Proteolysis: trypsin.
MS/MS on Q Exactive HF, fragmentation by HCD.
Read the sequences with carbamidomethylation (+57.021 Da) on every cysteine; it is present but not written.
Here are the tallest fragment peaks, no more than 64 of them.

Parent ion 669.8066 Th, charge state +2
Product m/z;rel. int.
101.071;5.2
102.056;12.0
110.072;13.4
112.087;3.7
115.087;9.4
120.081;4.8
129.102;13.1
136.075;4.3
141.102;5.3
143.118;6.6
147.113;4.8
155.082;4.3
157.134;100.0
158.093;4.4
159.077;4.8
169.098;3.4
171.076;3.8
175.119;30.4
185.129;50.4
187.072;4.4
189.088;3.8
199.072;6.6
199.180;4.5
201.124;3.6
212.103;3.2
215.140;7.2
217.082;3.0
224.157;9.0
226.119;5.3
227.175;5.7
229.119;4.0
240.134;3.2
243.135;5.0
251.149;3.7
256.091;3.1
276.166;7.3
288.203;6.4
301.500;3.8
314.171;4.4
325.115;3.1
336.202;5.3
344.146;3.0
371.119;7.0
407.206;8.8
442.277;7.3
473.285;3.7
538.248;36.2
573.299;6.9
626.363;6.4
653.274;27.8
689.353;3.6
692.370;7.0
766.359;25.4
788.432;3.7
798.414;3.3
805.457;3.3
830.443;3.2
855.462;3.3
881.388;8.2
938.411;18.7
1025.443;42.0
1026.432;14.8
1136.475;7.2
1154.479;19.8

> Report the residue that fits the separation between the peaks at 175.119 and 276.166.
Gap 101.047: threonine (T), residue mass 101.048.

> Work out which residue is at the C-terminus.
That is arginine (R).

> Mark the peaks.
y(1) +R = 175.119 | y(2) +T = 276.166 | y(3) +M = 407.206 | y(4) +M = 538.248 | y(5) +D = 653.274 | y(6) +I = 766.359 | y(7) +D = 881.388 | y(8) +G = 938.411 | y(9) +S = 1025.443 | y(10) +E = 1154.479 | b(2) +AL = 185.129 | b(3) +E = 314.171 | y(1)-NH3 = 158.093 | y(10)-H2O = 1136.475 | a(2) = 157.134 | internal ES-CO = 189.088 | internal ES-H2O = 199.072 | internal DI-CO = 201.124 | internal LE-CO = 215.140 | internal ES = 217.082 | internal DI = 229.119 | internal LE = 243.135 | internal DID = 344.146 | E immonium = 102.056 | R-NH3 immonium = 112.087

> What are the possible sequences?
ALESGDIDMMTR, 99%

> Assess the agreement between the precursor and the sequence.
By calculation the m/z is 669.8050, which means an error of +2.3 ppm.